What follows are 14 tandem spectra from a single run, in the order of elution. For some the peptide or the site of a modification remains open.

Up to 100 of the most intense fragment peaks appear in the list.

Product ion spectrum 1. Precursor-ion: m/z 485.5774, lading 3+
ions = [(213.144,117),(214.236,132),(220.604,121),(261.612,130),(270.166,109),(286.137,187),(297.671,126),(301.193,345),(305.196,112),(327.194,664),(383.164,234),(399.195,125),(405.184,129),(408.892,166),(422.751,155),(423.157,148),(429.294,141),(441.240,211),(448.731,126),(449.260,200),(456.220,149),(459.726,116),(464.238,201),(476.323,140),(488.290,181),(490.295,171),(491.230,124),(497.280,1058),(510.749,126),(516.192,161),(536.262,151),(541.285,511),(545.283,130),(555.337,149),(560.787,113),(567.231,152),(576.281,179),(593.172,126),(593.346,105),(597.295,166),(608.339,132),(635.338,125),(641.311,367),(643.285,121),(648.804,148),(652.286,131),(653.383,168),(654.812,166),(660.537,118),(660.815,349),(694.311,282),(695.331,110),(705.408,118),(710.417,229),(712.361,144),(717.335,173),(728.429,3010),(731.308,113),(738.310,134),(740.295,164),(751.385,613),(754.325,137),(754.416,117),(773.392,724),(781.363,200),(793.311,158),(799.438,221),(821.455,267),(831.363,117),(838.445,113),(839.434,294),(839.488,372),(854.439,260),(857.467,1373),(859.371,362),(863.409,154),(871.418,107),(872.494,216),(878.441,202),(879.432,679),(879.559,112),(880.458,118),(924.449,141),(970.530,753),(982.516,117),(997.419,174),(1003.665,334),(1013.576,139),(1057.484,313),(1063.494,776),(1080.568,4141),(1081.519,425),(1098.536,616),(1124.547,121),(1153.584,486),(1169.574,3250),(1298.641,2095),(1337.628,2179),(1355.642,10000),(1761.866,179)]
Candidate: VGEAW[Oxidation]QDRPGAPR
Conf.: 90%
Backbone bonds with an ion: 7 of 12 | Measured neutral mass: 1453.710 Da
What each peak is:
| m/z | ion |
|---|---|
| 286.137 | b3 |
| 327.194 | y6^2+ |
| 448.731 | y8^2+ |
| 497.280 | y5 |
| 576.281 | y10-H2O^2+ |
| 641.311 | y11-NH3^2+ |
| 653.383 | y6 |
| 751.385 | y7-NH3 |
| 878.441 | y8-H2O |
| 879.432 | y8-NH3 |
| 1081.519 | y9-NH3 |
| 1098.536 | y9 |
| 1169.574 | y10 |
| 1298.641 | y11 |
| 1337.628 | y12-H2O |
| 1355.642 | y12 |

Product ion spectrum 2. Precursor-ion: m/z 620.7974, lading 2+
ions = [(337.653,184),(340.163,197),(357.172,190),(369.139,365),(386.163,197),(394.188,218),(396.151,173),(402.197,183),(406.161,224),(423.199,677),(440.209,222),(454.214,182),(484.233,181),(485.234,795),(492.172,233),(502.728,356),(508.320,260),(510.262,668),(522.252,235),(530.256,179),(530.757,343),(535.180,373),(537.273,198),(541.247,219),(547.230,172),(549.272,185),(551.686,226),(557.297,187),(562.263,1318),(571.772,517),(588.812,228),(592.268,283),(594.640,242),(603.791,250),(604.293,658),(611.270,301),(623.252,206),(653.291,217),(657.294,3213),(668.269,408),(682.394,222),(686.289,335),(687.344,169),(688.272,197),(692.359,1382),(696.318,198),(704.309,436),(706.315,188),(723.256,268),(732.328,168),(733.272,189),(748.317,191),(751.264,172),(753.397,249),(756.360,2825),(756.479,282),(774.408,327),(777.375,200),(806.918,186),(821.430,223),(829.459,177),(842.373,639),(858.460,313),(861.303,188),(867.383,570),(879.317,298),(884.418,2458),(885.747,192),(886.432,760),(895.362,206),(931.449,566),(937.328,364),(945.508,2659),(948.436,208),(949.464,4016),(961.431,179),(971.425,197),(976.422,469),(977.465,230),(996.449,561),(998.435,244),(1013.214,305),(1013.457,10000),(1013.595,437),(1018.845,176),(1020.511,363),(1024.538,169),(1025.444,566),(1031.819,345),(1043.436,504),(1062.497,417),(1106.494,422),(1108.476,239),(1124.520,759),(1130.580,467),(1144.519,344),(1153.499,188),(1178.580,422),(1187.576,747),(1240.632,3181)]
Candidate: VQEQVM[Oxidation]M[Dioxidation]TVK
Conf.: 85%
Backbone bonds with an ion: 5 of 9 | Measured neutral mass: 1239.580 Da
What each peak is:
| m/z | ion |
|---|---|
| 357.172 | b3 |
| 386.163 | int QEQ |
| 485.234 | b4 |
| 510.262 | y4 |
| 562.263 | y9-H2O^2+ |
| 657.294 | y5 |
| 692.359 | y6-CH4SO |
| 756.360 | y6 |
| 867.383 | y7-NH3 |
| 884.418 | y7 |
| 949.464 | y8-CH4SO |
| 996.449 | y8-NH3 |
| 1013.457 | y8 |

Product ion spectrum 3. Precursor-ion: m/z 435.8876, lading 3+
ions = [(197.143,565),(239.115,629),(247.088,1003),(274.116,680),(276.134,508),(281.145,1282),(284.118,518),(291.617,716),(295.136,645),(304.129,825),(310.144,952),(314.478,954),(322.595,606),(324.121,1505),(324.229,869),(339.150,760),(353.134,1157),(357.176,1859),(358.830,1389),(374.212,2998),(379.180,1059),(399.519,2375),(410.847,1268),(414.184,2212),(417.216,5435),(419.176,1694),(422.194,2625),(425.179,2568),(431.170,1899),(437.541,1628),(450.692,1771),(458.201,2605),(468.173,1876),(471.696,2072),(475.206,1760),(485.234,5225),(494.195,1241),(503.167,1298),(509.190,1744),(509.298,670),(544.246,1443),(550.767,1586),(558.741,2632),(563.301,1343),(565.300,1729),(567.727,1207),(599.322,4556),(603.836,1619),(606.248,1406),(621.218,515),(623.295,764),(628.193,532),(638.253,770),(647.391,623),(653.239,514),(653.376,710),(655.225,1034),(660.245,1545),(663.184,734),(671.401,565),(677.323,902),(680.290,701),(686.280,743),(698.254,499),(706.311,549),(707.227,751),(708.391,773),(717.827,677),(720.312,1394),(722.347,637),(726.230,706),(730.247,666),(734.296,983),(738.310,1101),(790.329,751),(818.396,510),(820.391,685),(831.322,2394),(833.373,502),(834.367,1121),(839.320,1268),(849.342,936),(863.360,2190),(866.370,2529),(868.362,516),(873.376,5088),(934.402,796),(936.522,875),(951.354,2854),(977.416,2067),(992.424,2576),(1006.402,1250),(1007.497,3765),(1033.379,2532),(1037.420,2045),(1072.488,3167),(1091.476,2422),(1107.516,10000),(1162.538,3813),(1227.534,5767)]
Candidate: VVLQQDPQQAR + an aluminium ion in place of three protons (+23.958 Da) (site open)
Conf.: 90%
Measured neutral mass: 1304.641 Da
What each peak is:
| m/z | ion |
|---|---|
| 374.212 | y3 |
| 425.179 | y7-NH3^2+ |
| 599.322 | y5 |
| 720.312 | y6-H2O |
| 738.310 | y6 |
| 849.342 | y7-NH3 |
| 866.370 | y7 |
| 977.416 | y8-NH3 |
| 1107.516 | y9 |

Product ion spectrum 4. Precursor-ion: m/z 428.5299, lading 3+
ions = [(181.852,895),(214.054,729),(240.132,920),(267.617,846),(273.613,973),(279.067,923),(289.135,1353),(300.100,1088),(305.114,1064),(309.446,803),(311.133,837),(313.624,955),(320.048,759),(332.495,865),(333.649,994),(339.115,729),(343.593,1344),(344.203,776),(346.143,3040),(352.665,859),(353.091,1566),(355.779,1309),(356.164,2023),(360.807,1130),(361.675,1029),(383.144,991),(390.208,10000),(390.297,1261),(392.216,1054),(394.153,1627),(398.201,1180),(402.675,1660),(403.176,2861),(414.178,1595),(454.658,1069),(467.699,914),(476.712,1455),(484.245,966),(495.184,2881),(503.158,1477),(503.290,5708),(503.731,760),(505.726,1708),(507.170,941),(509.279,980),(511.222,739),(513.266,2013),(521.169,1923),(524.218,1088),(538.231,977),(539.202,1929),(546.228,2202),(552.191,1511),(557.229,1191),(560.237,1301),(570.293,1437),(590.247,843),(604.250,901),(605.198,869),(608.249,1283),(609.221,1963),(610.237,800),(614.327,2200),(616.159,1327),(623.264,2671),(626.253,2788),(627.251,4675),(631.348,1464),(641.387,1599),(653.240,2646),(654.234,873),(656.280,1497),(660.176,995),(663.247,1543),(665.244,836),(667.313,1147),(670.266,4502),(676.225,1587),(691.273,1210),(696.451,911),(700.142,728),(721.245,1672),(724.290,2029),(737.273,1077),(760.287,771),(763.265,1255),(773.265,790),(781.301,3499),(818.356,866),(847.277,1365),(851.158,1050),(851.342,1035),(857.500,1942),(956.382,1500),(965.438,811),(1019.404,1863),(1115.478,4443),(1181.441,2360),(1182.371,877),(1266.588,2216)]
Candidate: none found
Measured neutral mass: 1282.568 Da

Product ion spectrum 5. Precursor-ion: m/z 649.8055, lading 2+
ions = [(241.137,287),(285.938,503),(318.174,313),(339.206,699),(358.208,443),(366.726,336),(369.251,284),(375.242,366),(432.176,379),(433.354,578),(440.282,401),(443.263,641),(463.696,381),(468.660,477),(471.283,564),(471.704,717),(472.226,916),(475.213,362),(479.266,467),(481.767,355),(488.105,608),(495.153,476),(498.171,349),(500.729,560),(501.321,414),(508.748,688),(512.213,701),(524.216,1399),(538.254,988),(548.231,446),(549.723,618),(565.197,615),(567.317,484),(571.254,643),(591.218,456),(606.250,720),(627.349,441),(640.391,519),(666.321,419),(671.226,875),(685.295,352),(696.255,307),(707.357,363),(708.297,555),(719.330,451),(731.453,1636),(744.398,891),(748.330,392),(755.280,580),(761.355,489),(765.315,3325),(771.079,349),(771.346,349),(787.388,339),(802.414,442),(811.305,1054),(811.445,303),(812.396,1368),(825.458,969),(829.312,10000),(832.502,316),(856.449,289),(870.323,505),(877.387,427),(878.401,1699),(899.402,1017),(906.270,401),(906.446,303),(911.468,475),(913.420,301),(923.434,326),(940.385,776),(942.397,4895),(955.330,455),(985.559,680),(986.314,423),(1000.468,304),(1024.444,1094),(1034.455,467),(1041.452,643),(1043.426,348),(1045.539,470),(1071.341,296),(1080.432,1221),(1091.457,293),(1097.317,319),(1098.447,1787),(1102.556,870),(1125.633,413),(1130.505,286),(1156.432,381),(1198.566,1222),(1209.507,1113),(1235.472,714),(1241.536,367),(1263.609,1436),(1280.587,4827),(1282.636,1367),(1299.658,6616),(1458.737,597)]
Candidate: VASVLGTM[Oxidation]EM[Dioxidation]GR
Conf.: 40%
Measured neutral mass: 1297.596 Da
What each peak is:
| m/z | ion |
|---|---|
| 339.206 | b4-H2O |
| 471.704 | y8^2+ |
| 524.216 | y4 |
| 708.297 | y6-CH4SO |
| 755.280 | y6-NH3 |
| 765.315 | y7-CH4SO |
| 811.305 | y7-H2O |
| 829.312 | y7 |
| 878.401 | y8-CH4SO |
| 942.397 | y8 |
| 1024.444 | y9-NH3 |
| 1041.452 | y9 |

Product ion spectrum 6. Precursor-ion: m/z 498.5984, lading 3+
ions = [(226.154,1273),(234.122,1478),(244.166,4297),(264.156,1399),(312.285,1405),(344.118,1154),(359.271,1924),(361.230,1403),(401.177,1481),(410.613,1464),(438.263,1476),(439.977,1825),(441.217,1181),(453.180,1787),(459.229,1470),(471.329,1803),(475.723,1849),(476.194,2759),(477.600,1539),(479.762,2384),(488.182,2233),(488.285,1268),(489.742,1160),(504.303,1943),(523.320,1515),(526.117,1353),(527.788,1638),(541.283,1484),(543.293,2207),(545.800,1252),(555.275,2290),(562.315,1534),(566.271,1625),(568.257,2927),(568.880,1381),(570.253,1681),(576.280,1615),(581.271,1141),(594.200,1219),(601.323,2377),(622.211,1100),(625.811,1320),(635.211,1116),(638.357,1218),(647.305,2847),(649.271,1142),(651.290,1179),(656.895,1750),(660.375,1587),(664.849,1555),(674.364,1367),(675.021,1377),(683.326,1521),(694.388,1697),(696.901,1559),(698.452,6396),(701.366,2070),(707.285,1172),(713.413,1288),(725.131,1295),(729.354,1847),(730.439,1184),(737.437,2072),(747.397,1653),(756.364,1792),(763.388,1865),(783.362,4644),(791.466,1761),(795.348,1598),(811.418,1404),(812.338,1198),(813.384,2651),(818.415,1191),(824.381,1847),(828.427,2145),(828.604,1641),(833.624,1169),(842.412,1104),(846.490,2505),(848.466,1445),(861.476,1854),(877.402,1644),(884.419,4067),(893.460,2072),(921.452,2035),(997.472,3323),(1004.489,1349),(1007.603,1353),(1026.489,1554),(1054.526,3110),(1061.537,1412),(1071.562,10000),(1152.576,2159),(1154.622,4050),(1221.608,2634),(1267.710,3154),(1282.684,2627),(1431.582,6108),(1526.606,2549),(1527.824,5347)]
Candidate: FKMPEM[Dioxidation]NIKVPK
Conf.: 35%
Measured neutral mass: 1492.773 Da
What each peak is:
| m/z | ion |
|---|---|
| 226.154 | y2-H2O |
| 244.166 | y2 |
| 471.329 | y4 |
| 576.280 | b9^2+ |
| 625.811 | b10^2+ |
| 664.849 | y11-H2O^2+ |
| 698.452 | y6 |
| 747.397 | prec^2+ |
| 861.476 | y7 |

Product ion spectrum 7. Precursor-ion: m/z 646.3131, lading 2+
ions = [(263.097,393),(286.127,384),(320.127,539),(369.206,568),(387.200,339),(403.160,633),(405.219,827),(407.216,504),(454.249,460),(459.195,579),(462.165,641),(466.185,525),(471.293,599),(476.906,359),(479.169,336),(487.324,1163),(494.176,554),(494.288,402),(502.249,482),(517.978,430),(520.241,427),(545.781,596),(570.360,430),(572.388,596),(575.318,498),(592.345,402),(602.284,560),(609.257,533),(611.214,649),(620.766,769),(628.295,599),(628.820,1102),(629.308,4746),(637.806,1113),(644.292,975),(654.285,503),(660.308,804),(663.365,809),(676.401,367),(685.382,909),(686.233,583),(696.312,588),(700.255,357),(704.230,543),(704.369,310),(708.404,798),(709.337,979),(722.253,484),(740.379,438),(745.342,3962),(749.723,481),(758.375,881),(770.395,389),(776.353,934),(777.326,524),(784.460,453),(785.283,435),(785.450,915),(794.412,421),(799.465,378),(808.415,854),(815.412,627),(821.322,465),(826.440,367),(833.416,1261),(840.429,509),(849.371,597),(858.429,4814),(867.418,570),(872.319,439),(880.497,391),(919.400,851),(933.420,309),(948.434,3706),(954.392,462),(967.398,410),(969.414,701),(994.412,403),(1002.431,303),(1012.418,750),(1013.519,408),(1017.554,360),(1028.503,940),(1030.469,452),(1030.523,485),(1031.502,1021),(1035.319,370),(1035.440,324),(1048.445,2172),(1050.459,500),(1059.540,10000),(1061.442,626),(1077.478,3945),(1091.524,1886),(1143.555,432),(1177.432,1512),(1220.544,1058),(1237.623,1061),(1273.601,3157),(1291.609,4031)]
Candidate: AEGPEVDVNLPK and an aluminium ion in place of three protons (+23.958 Da), position not fixed by the fragments
Conf.: 40%
Measured neutral mass: 1290.612 Da
What each peak is:
| m/z | ion |
|---|---|
| 466.185 | b5-H2O |
| 471.293 | y4 |
| 570.360 | y5 |
| 602.284 | y11-NH3^2+ |
| 704.230 | b7-H2O |
| 709.337 | y6 |
| 722.253 | b7 |
| 808.415 | y7 |
| 821.322 | b8 |
| 1048.445 | b10 |
| 1091.524 | y10 |
| 1291.609 | prec |

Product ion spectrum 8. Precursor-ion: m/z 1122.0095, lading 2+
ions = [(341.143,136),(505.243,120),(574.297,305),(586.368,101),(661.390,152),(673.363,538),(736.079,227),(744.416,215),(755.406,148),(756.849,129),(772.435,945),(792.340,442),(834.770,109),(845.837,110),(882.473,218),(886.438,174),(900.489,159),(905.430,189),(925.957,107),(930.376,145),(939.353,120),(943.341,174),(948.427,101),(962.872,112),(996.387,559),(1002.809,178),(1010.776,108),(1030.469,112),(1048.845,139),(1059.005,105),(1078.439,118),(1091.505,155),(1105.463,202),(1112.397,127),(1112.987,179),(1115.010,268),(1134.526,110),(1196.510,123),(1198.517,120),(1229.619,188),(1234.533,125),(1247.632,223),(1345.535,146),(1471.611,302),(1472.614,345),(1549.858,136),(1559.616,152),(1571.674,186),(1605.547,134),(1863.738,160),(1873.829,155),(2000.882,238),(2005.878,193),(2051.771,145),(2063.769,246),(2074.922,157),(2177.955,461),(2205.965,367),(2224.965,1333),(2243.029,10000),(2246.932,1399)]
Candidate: VAAQGFVVGAM[Oxidation]TVGM[Dioxidation]GYSMYR
Conf.: 20%
Next best: VAAQGFVVGAM[Oxidation]TVGMGYSM[Dioxidation]YR (confidence 20%)
The doubt is over which residue is modified.
Measured neutral mass: 2242.004 Da
What each peak is under the best match:
| m/z | ion |
|---|---|
| 574.297 | b6 |
| 673.363 | b7 |
| 755.406 | b8-NH3 |
| 772.435 | b8 |
| 882.473 | b10-H2O |
| 900.489 | b10 |
| 939.353 | y7 |
| 996.387 | y8 |
| 1078.439 | y9-NH3 |
| 1196.510 | y10 |
| 1229.619 | b13-H2O |
| 1247.632 | b13 |
| 1471.611 | y13 |
| 1472.614 | y13 isotope |
| 1873.829 | y17 |
| 2243.029 | prec |

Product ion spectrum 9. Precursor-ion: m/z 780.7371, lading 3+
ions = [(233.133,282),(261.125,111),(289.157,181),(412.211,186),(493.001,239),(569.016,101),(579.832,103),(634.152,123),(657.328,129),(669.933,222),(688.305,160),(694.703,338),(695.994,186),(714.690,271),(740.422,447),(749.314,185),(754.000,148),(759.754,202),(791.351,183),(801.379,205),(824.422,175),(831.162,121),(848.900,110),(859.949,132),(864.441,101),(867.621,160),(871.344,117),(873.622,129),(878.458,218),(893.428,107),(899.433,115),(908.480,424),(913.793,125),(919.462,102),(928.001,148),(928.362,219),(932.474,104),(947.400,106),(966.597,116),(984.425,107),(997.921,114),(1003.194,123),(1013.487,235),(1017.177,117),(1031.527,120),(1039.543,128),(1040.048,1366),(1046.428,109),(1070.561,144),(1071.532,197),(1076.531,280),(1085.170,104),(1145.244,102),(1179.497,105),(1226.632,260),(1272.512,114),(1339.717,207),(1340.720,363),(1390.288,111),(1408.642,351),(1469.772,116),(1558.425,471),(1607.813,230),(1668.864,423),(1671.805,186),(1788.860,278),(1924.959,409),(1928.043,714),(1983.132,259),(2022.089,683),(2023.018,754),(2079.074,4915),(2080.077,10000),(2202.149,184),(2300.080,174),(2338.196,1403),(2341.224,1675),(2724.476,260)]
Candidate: unknown
Measured neutral mass: 2339.189 Da

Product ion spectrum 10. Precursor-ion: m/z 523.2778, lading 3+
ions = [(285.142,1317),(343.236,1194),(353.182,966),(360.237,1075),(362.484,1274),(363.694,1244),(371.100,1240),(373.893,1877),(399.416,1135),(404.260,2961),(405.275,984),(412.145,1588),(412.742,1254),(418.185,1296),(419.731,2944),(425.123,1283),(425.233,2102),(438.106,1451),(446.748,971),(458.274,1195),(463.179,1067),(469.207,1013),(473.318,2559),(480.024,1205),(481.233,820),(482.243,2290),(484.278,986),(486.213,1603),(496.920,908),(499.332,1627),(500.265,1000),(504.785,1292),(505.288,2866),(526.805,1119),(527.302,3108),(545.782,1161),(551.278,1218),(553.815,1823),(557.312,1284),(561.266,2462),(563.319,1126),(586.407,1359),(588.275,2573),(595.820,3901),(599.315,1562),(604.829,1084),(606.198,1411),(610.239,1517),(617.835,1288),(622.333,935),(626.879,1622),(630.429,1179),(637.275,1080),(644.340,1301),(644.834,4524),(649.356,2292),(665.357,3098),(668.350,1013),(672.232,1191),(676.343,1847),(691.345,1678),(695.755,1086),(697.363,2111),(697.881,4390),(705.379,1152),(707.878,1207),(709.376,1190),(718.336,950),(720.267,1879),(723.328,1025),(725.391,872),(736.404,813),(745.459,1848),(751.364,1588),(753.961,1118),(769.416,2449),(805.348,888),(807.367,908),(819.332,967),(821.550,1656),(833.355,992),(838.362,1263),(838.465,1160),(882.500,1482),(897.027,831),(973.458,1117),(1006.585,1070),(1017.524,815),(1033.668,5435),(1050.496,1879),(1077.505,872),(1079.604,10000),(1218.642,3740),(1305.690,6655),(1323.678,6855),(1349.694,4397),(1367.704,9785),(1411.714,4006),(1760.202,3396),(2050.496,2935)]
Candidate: GVDEATIIDILTKR plus an aluminium ion in place of three protons (+23.958 Da), site not determined
Conf.: 40%
Measured neutral mass: 1566.812 Da
What each peak is:
| m/z | ion |
|---|---|
| 404.260 | y3 |
| 425.123 | b4 |
| 499.332 | y4-H2O |
| 630.429 | y5 |
| 697.363 | b13^2+ |
| 745.459 | y6 |
| 1411.714 | y12 |

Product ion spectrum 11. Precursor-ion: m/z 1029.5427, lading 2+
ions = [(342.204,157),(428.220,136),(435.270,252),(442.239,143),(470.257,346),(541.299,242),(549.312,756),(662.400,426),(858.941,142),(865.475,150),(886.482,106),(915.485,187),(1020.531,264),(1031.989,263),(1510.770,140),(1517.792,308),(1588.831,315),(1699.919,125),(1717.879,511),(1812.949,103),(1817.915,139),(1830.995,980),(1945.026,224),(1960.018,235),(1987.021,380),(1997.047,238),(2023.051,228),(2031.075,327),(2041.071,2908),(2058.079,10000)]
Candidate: VELQAKAD[Dehydrated]TLTDEINFLR
Conf.: 10%
Next best: VELQAKADTLTD[Dehydrated]EINFLR (confidence 10%); VELQAKADT[Dehydrated]LTDEINFLR (confidence 5%); VELQAKADTLT[Dehydrated]DEINFLR (confidence 5%)
The doubt is over which residue is modified.
Measured neutral mass: 2057.071 Da
What each peak is under the best match:
| m/z | ion |
|---|---|
| 342.204 | b3 |
| 435.270 | y3 |
| 470.257 | b4 |
| 541.299 | b5 |
| 549.312 | y4 |
| 662.400 | y5 |
| 858.941 | y15^2+ |
| 915.485 | y16^2+ |
| 1020.531 | prec-H2O^2+ |
| 1517.792 | y13 |
| 1588.831 | y14 |
| 1812.949 | y16-NH3 |
| 2058.079 | prec |

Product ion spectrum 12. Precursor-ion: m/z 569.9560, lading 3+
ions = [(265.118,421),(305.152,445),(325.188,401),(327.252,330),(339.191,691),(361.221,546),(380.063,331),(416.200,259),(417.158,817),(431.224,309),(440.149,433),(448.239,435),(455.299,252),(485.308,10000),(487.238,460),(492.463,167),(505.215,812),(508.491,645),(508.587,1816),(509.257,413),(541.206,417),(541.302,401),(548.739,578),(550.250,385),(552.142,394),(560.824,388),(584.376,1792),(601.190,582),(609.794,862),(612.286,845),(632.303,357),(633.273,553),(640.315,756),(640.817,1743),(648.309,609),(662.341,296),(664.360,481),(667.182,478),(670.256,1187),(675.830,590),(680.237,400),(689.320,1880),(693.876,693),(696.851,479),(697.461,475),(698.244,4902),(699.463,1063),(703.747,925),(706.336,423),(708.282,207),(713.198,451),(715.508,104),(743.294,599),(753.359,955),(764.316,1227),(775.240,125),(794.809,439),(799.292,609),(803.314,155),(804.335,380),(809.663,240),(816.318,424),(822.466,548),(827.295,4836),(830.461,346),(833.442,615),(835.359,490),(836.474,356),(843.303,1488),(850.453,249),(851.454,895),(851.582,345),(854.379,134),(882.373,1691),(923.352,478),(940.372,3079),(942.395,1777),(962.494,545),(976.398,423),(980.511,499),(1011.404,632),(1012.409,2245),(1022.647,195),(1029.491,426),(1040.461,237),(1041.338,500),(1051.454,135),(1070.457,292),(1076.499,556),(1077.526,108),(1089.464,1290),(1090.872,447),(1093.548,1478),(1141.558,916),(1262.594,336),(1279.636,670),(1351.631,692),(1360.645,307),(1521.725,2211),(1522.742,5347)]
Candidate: ALPFWNEEIVPQIK + an aluminium ion in place of three protons (+23.958 Da) (site open)
Conf.: 40%
Measured neutral mass: 1706.846 Da
What each peak is:
| m/z | ion |
|---|---|
| 325.188 | int VPQ |
| 485.308 | y4 |
| 508.587 | y12^3+ |
| 584.376 | y5 |
| 640.315 | y10^2+ |
| 697.461 | y6 |
| 827.295 | int PFWNEE[Cation:Al] |
| 833.442 | y7-NH3 |
| 850.453 | y7 |
| 1011.404 | b8 |
| 1093.548 | y9 |
| 1262.594 | y10-NH3 |
| 1279.636 | y10 |

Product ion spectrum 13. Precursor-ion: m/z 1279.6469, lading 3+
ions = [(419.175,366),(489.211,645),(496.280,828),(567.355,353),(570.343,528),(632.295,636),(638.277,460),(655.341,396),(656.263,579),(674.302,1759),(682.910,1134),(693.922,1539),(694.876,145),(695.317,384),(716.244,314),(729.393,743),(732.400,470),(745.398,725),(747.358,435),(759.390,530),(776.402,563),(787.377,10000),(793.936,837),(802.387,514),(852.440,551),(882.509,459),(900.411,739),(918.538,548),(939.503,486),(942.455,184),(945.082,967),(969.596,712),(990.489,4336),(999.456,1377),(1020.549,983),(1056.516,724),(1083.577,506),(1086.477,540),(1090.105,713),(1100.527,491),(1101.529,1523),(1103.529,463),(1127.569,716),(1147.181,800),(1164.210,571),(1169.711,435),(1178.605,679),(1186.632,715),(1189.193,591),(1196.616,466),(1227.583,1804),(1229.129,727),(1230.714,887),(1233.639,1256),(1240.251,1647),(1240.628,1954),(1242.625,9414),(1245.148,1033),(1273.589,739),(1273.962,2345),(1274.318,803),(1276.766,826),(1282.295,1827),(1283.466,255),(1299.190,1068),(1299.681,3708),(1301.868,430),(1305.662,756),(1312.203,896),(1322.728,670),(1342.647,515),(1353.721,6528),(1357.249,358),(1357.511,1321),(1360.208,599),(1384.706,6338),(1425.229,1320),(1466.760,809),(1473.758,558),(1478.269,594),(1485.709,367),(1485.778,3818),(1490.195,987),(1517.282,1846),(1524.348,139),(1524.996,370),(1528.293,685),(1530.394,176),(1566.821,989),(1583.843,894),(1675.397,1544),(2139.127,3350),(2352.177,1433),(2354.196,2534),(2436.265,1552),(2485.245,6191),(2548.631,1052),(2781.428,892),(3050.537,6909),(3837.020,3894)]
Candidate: none found
Measured neutral mass: 3835.919 Da

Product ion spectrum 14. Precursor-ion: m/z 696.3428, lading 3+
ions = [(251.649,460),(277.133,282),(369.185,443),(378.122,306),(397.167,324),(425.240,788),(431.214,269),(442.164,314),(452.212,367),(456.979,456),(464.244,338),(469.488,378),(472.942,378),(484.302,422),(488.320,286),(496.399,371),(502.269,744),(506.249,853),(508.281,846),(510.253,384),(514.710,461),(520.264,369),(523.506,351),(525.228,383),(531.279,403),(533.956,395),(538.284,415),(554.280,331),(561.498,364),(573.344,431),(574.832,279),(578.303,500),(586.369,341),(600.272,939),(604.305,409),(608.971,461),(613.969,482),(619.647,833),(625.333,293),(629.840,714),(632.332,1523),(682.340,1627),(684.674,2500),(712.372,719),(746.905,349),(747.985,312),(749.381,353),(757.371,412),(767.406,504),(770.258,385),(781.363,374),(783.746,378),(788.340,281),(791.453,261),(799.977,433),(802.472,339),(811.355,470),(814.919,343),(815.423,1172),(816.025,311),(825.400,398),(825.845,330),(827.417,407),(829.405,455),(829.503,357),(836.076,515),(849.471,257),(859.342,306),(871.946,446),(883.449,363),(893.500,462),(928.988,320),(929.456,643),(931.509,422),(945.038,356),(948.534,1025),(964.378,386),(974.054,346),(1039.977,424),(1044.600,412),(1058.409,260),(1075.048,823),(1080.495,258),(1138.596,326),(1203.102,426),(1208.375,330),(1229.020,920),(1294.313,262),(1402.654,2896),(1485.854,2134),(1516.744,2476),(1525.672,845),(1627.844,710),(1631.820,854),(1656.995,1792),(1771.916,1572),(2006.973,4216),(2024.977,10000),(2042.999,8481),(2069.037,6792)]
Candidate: ETDLLLDDSLVSIFGNRR and an aluminium ion in place of three protons (+23.958 Da), position not fixed by the fragments
Conf.: 40%
Measured neutral mass: 2086.007 Da
What each peak is:
| m/z | ion |
|---|---|
| 251.649 | y4^2+ |
| 425.240 | y7^2+ |
| 554.280 | b5-H2O |
| 574.832 | y10^2+ |
| 632.332 | y11^2+ |
| 749.381 | y13-H2O^2+ |
| 814.919 | y14^2+ |
| 849.471 | y7 |
| 928.988 | y16^2+ |
| 931.509 | y8-NH3 |
| 948.534 | y8 |
| 1044.600 | y9-NH3 |
| 1402.654 | y12 |

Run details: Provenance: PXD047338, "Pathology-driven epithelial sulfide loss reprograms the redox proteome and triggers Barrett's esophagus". Sample: Homo sapiens. Recorded for this sample: material: esophageal biopsy. For digestion, trypsin was used. Acquisition was done on timsTOF Pro 2.